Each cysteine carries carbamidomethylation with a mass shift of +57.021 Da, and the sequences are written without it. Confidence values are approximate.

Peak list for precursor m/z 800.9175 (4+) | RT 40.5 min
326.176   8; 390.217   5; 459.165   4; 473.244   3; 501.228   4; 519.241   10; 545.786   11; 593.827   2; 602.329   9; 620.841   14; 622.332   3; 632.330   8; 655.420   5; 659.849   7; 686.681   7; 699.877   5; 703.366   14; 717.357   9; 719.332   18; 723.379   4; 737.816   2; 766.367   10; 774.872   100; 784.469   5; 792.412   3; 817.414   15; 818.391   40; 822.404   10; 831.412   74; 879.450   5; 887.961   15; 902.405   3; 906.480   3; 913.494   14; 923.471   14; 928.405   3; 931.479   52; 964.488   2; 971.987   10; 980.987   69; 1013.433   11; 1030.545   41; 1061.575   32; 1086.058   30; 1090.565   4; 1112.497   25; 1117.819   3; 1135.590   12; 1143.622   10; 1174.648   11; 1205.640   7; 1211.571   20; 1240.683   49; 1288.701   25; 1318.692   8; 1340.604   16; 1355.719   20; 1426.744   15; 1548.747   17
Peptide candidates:
* KQEVHTNGPVLDDDILADPLVIDAIENEK [low, 50%]
* KQEVHTNGPVLDDDIIADPLVIDAIENEK [low, 50%]
The sequence fits with Ile and with Leu.
Matched peaks for the leading candidate: y4 at 519.241, y5 at 632.330, y6 at 703.366, y7 at 818.391, y8 at 931.479, y9 at 1030.545, y10 at 1143.622, y11 at 1240.683, y11(2+) at 620.841, y12 at 1355.719, y13 at 1426.744, b5 at 622.332, b6 at 723.379, b10 at 1090.565, b10(2+) at 545.786, b11(2+) at 602.329, b12 at 1318.692, b12(2+) at 659.849, b13(2+) at 717.357, b14 at 1548.747, b14(2+) at 774.872, b15(2+) at 831.412, b16(2+) at 887.961, b17(2+) at 923.471, b18(2+) at 980.987, b19(3+) at 686.681, b20(2+) at 1086.058, b21(2+) at 1135.590, y4-H2O at 501.228, b14-NH3(2+) at 766.367, b15-H2O(2+) at 822.404, b16-NH3(2+) at 879.450, b18-H2O(2+) at 971.987
Another precursor seems to contribute: YPEVVDFYDYYK/2 at m/z 800.87, with y3 at 473.244, y7 at 1013.433, y8 at 1112.497, y9 at 1211.571, y10 at 1340.604

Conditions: This sample is of Arabidopsis thaliana origin. Sample conditions: strain: Col-0; time: 2.5 weeks growth; medium: soil, 16 hour photoperiod. The proteins had been digested by trypsin. Recorded on Q Exactive.